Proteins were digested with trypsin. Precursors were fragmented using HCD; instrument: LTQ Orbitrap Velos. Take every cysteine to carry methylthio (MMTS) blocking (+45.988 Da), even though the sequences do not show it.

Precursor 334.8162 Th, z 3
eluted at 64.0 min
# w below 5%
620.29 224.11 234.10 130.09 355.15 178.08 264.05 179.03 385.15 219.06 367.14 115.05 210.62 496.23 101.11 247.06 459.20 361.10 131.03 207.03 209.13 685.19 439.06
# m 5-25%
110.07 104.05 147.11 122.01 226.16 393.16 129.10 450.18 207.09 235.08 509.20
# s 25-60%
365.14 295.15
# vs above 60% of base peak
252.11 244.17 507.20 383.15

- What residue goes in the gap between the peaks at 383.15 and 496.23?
  Taking the difference yields 113.08, in agreement with leucine or isoleucine (L/I), residue mass 113.08.

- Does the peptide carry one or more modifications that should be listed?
  No, none to report.

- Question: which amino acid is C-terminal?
  K = lysine.

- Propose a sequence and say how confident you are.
  HNMLGGCPK (confident)

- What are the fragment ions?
  m/z 101.11: immonium K
m/z 104.05: immonium M
m/z 110.07: immonium H
m/z 115.05: int GG
m/z 129.10: y1-H2O
m/z 130.09: y1-NH3
m/z 147.11: y1
m/z 179.03: int GC-CO
m/z 207.03: int GC
m/z 219.06: int CP-CO
m/z 224.11: a2
m/z 226.16: y2-H2O
m/z 234.10: b2-H2O
m/z 235.08: b2-NH3
m/z 244.17: y2
m/z 247.06: int CP
m/z 252.11: b2
m/z 264.05: int GGC
m/z 355.15: a3
m/z 361.10: int GGCP
m/z 365.14: b3-H2O
m/z 383.15: b3
m/z 393.16: y3
m/z 450.18: y4
m/z 496.23: b4
m/z 507.20: y5
m/z 620.29: y6

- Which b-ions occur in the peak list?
  b2, b3 and b4.

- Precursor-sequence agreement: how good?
  The calculated m/z is 334.8154, so the error is +2.2 ppm.